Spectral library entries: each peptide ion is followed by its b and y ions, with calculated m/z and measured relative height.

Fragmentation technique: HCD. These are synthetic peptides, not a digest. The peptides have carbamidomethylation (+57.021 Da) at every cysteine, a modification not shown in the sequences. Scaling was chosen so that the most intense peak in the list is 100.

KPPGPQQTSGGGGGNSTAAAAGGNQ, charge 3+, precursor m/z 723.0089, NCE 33
147.076: 100 [y1]
226.155: 39 [b2]
261.119: 35 [y2]
318.141: 17 [y3]
375.162: 25 [y4]
417.727: 8 [b8(2+)]
446.199: 20 [y5]
517.237: 13 [y6]
575.286: 7 [b13(2+)]
603.797: 7 [b14(2+)]
659.311: 8 [y8]
660.818: 37 [b15(2+)]
704.334: 29 [b16(2+)]
733.399: 22 [b7]
754.858: 16 [b17(2+)]
790.377: 29 [b18(2+)]
825.895: 22 [b19(2+)]
834.447: 17 [b8]
861.414: 26 [b20(2+)]
896.932: 8 [b21(2+)]
921.479: 26 [b9]
978.500: 14 [b10]
1035.522: 19 [b11]
1092.543: 16 [b12]
1149.565: 8 [b13]
1206.586: 8 [b14]
1320.629: 12 [b15]

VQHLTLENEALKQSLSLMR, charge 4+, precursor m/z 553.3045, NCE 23
175.119: 2 [y1]
228.134: 4 [b2]
253.641: 10 [y4(2+)]
290.166: 2 [b5(2+)]
306.159: 12 [y2]
310.183: 2 [y5(2+)]
346.708: 2 [b6(2+)]
365.193: 2 [b3]
411.229: 13 [b7(2+)]
419.243: 18 [y3]
463.922: 6 [y12(3+)]
468.251: 10 [b8(2+)]
478.277: 5 [b4]
481.776: 6 [y8(2+)]
502.275: 4 [b13(3+)]
506.276: 100 [y4]
506.936: 2 [y13(3+)]
531.286: 7 [b14(3+)]
532.772: 23 [b9(2+)]
538.318: 24 [y9(2+)]
544.631: 2 [y14(3+)]
568.291: 7 [b10(2+)]
573.837: 61 [y10(2+)]
579.325: 15 [b5]
597.992: 4 [b16(3+)]
619.360: 5 [y5]
624.833: 1 [b11(2+)]
638.358: 22 [y11(2+)]
661.695: 3 [y17(3+)]
679.366: 1 [b18(3+)]
688.880: 4 [b12(2+)]
692.409: 10 [b6]
695.380: 47 [y12(2+)]
704.381: 3 [y18(3+)]
706.392: 10 [y6]
752.910: 7 [b13(2+)]
759.901: 11 [y13(2+)]
796.426: 35 [b14(2+)]
816.443: 5 [y14(2+)]
821.452: 18 [b7]
834.450: 7 [y7]
852.968: 5 [b15(2+)]
935.495: 5 [b8]
1135.574: 2 [b10]
1248.658: 2 [b11]

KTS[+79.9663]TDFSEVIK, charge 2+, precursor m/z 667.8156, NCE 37
147.113: 100 [y1]
230.150: 20 [b2]
260.197: 70 [y2]
359.265: 25 [y3]
488.308: 7 [y4]
575.340: 17 [y5]
613.223: 19 [b5]
722.408: 23 [y6]
760.291: 14 [b6]
837.435: 13 [y7]
847.323: 7 [b7]
938.483: 23 [y8]
976.366: 29 [b8]
1075.434: 10 [b9]